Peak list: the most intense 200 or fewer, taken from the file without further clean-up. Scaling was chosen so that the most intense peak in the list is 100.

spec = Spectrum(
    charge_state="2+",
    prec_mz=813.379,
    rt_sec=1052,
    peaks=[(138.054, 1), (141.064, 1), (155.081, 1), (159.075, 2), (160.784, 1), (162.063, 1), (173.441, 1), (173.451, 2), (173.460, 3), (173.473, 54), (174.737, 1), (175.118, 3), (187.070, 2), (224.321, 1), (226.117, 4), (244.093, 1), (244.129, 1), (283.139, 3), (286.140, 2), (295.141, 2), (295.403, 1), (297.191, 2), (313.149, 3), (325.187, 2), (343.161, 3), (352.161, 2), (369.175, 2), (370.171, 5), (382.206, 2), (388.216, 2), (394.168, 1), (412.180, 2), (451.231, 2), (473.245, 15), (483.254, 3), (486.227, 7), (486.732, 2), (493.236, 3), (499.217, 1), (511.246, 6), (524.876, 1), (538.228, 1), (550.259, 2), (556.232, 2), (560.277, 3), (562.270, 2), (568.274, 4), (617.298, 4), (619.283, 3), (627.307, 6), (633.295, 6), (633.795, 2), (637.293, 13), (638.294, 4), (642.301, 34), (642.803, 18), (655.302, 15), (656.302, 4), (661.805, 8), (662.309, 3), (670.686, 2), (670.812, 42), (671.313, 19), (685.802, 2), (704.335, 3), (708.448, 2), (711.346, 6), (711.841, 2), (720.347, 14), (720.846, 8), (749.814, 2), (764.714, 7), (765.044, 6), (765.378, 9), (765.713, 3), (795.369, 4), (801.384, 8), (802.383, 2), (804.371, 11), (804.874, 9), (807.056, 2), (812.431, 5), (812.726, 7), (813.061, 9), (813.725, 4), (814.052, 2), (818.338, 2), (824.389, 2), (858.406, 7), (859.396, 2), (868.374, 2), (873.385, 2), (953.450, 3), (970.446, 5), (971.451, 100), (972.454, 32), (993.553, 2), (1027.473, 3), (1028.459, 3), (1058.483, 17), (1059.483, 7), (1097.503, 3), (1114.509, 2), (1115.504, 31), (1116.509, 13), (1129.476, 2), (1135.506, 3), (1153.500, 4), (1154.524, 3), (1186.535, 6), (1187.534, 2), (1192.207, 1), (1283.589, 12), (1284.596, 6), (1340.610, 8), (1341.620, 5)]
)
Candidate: GEVGPAGSP[Oxidation]GPSGSP[Oxidation]GQR [0.75]
Precursor neutral mass: 1624.743 Da
What each peak is: 155.08 -> int. GP; 159.08 -> a2; 175.12 -> y1; 187.07 -> b2; 226.12 -> int. GPA; 283.14 -> int. GPAG; 286.14 -> b3; 313.15 -> int. PAGS; 325.19 -> int. VGPA; 343.16 -> b4; 412.18 -> int. P[Oxidation]GPSG; 473.25 -> y4; 483.25 -> a6; 486.23 -> y10²⁺; 486.73 -> y10²⁺+i; 493.24 -> b6-H2O; 511.25 -> b6; 550.26 -> b7-H2O; 560.28 -> y5; 568.27 -> b7; 617.30 -> y6; 627.31 -> a8; 633.30 -> y14-H2O²⁺; 633.80 -> y14-H2O²⁺+i; 637.29 -> b8-H2O; 638.29 -> b8-H2O+i; 642.30 -> y14²⁺; 642.80 -> y14²⁺+i; 655.30 -> b8; 656.30 -> b8+i; 661.81 -> y15-H2O²⁺; 662.31 -> y15-H2O²⁺+i; 670.81 -> y15²⁺; 671.31 -> y15²⁺+i; 704.34 -> y7; 711.35 -> y16-H2O²⁺; 720.35 -> y16²⁺; 720.85 -> y16²⁺+i; 801.38 -> y8; 802.38 -> y8+i; 804.37 -> precursor-H2O²⁺; 804.87 -> precursor-H2O²⁺+i; 858.41 -> y9; 953.45 -> y10-H2O; 971.45 -> y10; 972.45 -> y10+i; 1058.48 -> y11; 1059.48 -> y11+i; 1097.50 -> y12-H2O; 1115.50 -> y12; 1116.51 -> y12+i; 1135.51 -> b14-H2O; 1153.50 -> b14; 1186.54 -> y13; 1187.53 -> y13+i; 1283.59 -> y14; 1284.60 -> y14+i; 1340.61 -> y15; 1341.62 -> y15+i

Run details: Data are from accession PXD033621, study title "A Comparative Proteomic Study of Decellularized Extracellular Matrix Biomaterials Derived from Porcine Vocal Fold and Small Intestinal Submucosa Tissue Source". The biological source of the sample is Sus scrofa. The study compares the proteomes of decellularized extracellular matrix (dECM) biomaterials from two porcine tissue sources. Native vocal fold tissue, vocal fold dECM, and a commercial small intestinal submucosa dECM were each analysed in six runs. Recorded for this sample: material: vocal fold; treatment: native (not decellularized). Protein digestion was performed with trypsin. Which instrument? Orbitrap Fusion.